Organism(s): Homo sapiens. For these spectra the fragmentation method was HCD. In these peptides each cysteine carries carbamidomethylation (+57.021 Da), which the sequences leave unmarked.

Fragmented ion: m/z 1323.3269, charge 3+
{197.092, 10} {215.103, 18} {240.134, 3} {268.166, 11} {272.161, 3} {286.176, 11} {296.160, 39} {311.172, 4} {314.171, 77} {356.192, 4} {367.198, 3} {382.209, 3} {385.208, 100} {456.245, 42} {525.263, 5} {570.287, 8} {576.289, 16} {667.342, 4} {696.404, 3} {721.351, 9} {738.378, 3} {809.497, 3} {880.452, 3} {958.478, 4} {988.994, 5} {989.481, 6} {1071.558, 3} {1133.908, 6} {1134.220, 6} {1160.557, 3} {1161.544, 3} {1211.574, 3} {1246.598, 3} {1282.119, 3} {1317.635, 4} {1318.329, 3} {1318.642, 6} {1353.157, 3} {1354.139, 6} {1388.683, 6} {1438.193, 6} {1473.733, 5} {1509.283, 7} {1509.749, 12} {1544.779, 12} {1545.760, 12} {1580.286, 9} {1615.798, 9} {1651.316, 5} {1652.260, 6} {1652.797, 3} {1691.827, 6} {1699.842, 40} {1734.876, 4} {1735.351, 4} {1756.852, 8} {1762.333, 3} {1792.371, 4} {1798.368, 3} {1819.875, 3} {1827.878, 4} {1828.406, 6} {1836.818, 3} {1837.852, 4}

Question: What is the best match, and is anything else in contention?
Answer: [+42.0106]-ATVAANPAAAAAAVAAAAAVTEDREPQHEELPGLDSQWR
Certainty: very high, 99%

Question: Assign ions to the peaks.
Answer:
m/z 197.092: b2-H2O
m/z 215.103: b2
m/z 240.134: int. PAA
m/z 268.166: int. LPG
m/z 272.161: int. TVA
m/z 286.176: a3
m/z 296.160: b3-H2O
m/z 311.172: int. PAAA
m/z 314.171: b3
m/z 356.192: int. VAAN
m/z 367.198: b4-H2O
m/z 382.209: int. PAAAA
m/z 385.208: b4
m/z 456.245: b5
m/z 570.287: b6
m/z 576.289: y4
m/z 667.342: b7
m/z 721.351: b8-NH3
m/z 738.378: b8
m/z 880.452: b10
m/z 958.478: y8
m/z 988.994: y16++
m/z 1071.558: y9
m/z 1161.544: y19++
m/z 1246.598: y21++
m/z 1282.119: y22++
m/z 1317.635: y23++
m/z 1353.157: y24++
m/z 1388.683: y25++
m/z 1438.193: y26++
m/z 1473.733: y27++
m/z 1544.779: y29++
m/z 1545.760: b32-NH3++
m/z 1580.286: y30++
m/z 1615.798: y31++
m/z 1651.316: y32++
m/z 1691.827: y14
m/z 1699.842: y33++
m/z 1756.852: y34++
m/z 1792.371: y35++
m/z 1827.878: y36++